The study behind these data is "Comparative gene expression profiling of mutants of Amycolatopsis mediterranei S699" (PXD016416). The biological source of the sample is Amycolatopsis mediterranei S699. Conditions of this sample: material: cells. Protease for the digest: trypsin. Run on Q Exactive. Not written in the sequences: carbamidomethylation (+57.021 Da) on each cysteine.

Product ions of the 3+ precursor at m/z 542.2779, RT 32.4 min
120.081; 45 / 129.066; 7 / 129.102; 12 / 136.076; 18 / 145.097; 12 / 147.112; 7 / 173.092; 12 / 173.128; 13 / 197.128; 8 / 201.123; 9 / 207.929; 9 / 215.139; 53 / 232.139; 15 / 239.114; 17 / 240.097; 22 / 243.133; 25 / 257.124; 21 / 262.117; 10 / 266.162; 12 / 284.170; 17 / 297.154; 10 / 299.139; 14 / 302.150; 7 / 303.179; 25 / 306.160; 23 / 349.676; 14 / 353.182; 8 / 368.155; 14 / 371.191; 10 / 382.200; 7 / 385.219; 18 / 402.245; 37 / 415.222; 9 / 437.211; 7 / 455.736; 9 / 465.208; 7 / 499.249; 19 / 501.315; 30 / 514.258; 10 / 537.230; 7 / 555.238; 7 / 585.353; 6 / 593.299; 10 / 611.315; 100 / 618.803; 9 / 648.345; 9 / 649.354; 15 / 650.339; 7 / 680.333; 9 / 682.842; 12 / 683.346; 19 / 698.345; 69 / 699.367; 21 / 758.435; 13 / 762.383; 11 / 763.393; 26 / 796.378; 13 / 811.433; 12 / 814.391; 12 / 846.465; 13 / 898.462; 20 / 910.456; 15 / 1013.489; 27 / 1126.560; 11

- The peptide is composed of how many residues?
  Peptide length = 14 residues.

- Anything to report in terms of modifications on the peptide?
  No, there is none to report.

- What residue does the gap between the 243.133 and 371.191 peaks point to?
  Difference 128.058, in line with glutamine (Q) (residue mass 128.059).

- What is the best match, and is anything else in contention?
  LEQQIDSLSPETHK
How sure: 0.99

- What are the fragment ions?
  [(611.315, "y5"), (698.345, "y6"), (215.139, "a2"), (1013.489, "y9"), (243.133, "b2"), (306.160, "y5^2"), (257.124, "int QQ"), (898.462, "y8"), (683.346, "y12-H2O^2+i"), (499.249, "b4"), (385.219, "y3"), (284.170, "y2"), (239.114, "int TH"), (910.456, "b8-NH3"), (368.155, "int ETH"), (349.676, "y6^2"), (173.128, "int SL-CO"), (796.378, "b7-H2O"), (682.842, "y12-H2O^2"), (266.162, "y2-H2O"), (129.102, "y1-H2O"), (814.391, "b7"), (811.433, "y7"), (1126.560, "y10"), (371.191, "b3"), (593.299, "y5-H2O"), (297.154, "y5-H2O^2"), (514.258, "y4"), (201.123, "int SL"), (680.333, "y6-H2O"), (353.182, "b3-H2O"), (147.112, "y1"), (465.208, "int PETH")]
Likely co-fragmented peptide: ATFNM(ox)VVAGR/2 at m/z 541.28, with b2 173.092, y2 232.139, y3 303.179, y4 402.245, y5 501.315, y6 648.345